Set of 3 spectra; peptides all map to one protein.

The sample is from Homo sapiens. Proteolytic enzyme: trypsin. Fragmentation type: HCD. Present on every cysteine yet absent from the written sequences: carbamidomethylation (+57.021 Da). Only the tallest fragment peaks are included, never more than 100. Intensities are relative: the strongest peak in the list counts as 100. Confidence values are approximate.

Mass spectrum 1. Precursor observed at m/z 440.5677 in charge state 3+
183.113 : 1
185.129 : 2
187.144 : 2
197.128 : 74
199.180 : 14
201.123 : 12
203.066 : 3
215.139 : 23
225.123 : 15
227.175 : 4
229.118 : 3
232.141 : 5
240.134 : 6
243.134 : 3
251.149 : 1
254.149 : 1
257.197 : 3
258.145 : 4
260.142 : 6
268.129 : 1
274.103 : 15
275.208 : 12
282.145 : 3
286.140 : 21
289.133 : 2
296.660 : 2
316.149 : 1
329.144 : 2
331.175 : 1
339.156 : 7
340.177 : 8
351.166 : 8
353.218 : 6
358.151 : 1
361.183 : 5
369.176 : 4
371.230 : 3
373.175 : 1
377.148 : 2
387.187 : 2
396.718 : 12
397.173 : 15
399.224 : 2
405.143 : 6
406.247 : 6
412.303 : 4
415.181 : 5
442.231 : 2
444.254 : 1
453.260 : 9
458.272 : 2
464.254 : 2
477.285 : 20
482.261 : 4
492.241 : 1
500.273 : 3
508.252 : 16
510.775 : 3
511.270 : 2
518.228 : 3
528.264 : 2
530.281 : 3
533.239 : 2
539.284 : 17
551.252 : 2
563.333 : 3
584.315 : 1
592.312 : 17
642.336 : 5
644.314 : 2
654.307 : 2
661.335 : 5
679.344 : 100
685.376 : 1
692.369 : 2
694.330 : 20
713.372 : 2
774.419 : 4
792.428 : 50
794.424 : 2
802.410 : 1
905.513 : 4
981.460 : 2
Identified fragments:
y2+ +KK 275.208
y3+ +M 406.247
y4+ +A 477.285
y5+ +D 592.312
y5++ 296.660
y6+ +S 679.344
y6++ 340.177
y7+ +I 792.428
y7++ 396.718
y8+ +I 905.513
y8++ 453.260
y9++ +N(deam) 510.775
y10++ +G 539.284
b2+ +EI 243.134
b4+ +GN(deam) 415.181
b5+ +I 528.264
y2-H2O+ 257.197
y6-H2O+ 661.335
y7-H2O+ 774.419
y8-H2O++ 444.254
y10-H2O++ 530.281
b2-H2O+ 225.123
b3-H2O+ 282.145
b4-H2O+ 397.173
a2+ 215.139
a4+ 387.187
a5+ 500.273
internal IS-H2O 183.113
internal II-CO 199.180
internal IS 201.123
internal SD 203.066
internal II 227.175
internal N(deam)I 229.118
internal MK 260.142
internal SDA 274.103
internal IGN(deam) 286.140
internal ISD 316.149
internal IGN(deam)I 399.224
internal SDAM 405.143
Call: EIGN(deam)IISDAMKK (0.99)

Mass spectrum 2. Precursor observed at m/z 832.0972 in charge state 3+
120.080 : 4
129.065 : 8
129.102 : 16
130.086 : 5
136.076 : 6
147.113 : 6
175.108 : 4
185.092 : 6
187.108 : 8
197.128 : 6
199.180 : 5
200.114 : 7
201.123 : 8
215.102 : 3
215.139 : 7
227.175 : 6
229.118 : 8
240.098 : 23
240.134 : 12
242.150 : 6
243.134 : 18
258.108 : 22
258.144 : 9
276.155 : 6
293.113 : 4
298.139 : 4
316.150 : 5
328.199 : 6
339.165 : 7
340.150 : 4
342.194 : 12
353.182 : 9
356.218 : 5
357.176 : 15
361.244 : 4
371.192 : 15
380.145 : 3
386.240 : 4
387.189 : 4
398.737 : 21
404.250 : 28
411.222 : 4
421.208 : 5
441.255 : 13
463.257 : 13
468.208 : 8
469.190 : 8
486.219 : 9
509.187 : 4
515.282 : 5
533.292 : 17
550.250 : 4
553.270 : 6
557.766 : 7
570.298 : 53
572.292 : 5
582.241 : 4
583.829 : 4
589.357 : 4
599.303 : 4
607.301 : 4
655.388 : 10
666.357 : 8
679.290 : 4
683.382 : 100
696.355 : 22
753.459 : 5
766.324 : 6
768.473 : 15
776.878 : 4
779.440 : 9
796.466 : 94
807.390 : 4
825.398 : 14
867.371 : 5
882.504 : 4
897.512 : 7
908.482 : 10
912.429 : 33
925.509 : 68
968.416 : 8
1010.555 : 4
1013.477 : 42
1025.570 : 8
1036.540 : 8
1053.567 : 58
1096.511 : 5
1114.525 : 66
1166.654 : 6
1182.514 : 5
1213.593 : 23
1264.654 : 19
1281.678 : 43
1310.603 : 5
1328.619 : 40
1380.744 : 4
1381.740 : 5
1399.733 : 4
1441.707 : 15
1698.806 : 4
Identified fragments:
y1+ +K 147.113
y2+ +E 276.155
y3+ +K 404.250
y4+ +E 533.292
y5+ +Y 696.355
y6+ +E 825.398
y7+ +S 912.429
y8+ +T 1013.477
y9+ +T 1114.525
y9++ 557.766
y10+ +V 1213.593
y10++ 607.301
y11+ +D 1328.619
y12+ +L 1441.707
y14+ +EQ 1698.806
b1+ +(carb)-R 200.114
b3+ +IQ 441.255
b4+ +E 570.298
b5+ +I 683.382
b5++ 342.194
b6+ +I 796.466
b6++ 398.737
b7+ +E 925.509
b7++ 463.257
b8+ +Q 1053.567
b9+ +L 1166.654
b9++ 583.829
b10+ +D 1281.678
b11+ +V 1380.744
y1-H2O+ 129.102
y1-NH3+ 130.086
y2-H2O+ 258.144
y3-H2O+ 386.240
y4-H2O+ 515.282
y6-H2O+ 807.390
y9-H2O+ 1096.511
y11-H2O+ 1310.603
y13-NH3++ 776.878
b4-NH3+ 553.270
b5-NH3+ 666.357
b6-NH3+ 779.440
b7-NH3+ 908.482
b8-NH3+ 1036.540
b10-NH3+ 1264.654
a5+ 655.388
a6+ 768.473
a7+ 897.512
a8+ 1025.570
internal DV-CO 187.108
internal II-CO 199.180
internal VT 201.123
internal DV 215.102
internal EI-CO 215.139
internal II 227.175
internal LD 229.118
internal QE-H2O 240.098
internal IQ 242.150
internal EI 243.134
internal QE 258.108
internal EY 293.113
internal DVT-H2O 298.139
internal DVT 316.150
internal IQE-H2O 353.182
internal EII 356.218
internal QLD 357.176
internal IQE 371.192
internal SEY 380.145
internal EKE 387.189
internal YEK 421.208
internal EQLD 486.219
internal SEYE 509.187
internal EYEK 550.250
imm(Y) 136.076
b11+ M+1 1381.740
Call: (carb)-RIQEIIEQLDVTTSEYEKEK (0.99)

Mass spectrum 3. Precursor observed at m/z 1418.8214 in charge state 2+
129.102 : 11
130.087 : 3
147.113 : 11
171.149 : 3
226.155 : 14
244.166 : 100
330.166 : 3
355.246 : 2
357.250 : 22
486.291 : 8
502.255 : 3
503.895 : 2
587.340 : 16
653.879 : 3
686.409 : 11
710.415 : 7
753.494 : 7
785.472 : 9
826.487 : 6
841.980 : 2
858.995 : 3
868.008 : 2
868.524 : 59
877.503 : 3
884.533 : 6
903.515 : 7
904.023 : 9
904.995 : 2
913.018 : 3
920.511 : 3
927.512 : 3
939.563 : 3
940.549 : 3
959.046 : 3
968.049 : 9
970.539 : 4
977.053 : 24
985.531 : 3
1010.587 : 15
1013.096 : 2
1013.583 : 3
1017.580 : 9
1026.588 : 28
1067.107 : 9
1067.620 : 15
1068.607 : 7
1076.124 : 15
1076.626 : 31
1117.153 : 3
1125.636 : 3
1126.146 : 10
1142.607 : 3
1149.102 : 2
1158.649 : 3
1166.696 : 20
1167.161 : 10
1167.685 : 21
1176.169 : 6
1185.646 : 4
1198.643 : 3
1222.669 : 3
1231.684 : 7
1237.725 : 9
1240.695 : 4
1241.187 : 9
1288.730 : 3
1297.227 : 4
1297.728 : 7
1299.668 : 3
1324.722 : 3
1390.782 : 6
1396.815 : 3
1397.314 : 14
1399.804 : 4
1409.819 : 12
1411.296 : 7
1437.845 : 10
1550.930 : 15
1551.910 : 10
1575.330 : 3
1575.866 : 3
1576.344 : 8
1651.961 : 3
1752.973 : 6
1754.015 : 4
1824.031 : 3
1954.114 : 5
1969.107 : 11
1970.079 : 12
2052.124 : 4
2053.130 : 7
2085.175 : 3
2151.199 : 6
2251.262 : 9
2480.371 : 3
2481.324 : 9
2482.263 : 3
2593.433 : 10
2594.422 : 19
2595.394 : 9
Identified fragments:
y1+ +K 147.113
y2+ +P 244.166
y3+ +I 357.250
y4+ +E 486.291
y5+ +T 587.340
y6+ +V 686.409
y7+ +V 785.472
y8+ +V 884.533
y9+ +E 1013.583
y13+ 1399.804
y20+ 1969.107
b3+ +VVR 355.246
b7+ 753.494
b8+ +D 868.524
b9+ +A 939.563
b10+ +A 1010.587
b11+ +G 1067.620
b12+ +V 1166.696
b13+ +A 1237.725
b15+ +SL 1437.845
b16+ +L 1550.930
b17+ +T 1651.961
b17++ 826.487
b19+ +TA 1824.031
b20++ +E 977.053
b21++ +V 1026.588
b22+ +V 2151.199
b22++ 1076.124
b23++ +V 1125.636
b24++ +T 1176.169
b25+ +E 2480.371
b25++ 1240.695
b26+ +I 2593.433
b26++ 1297.227
y1-H2O+ 129.102
y1-NH3+ 130.087
y2-H2O+ 226.155
y11-H2O+ 1167.685
y17-NH3+ 1752.973
y19-H2O++ 940.549
b14-H2O++ 653.879
b15-H2O++ 710.415
b18-H2O++ 868.008
b19-H2O++ 903.515
b19-NH3++ 904.023
b20-H2O++ 968.049
b21-H2O++ 1017.580
b22-H2O++ 1067.107
b23-NH3++ 1117.153
b24-H2O++ 1167.161
b25-H2O++ 1231.684
b26-NH3++ 1288.730
a2+ 171.149
p-H2O++ 1409.819
internal VTE 330.166
b22++ M+1 1076.626
b25++ M+1 1241.187
b26++ M+1 1297.728
b26+ M+1 2594.422
Call: VVRTALLDAAGVASLLTTAEVVVTEIPK (0.99)

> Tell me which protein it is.
60 kDa heat shock protein, mitochondrial (HSPD1, P10809).

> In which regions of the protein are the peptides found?
EIGNIISDAMKK (181-192), RIQEIIEQLDVTTSEYEKEK (370-389), VVRTALLDAAGVASLLTTAEVVVTEIPK (524-551).

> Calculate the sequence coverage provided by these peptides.
60 of its 573 residues (10%).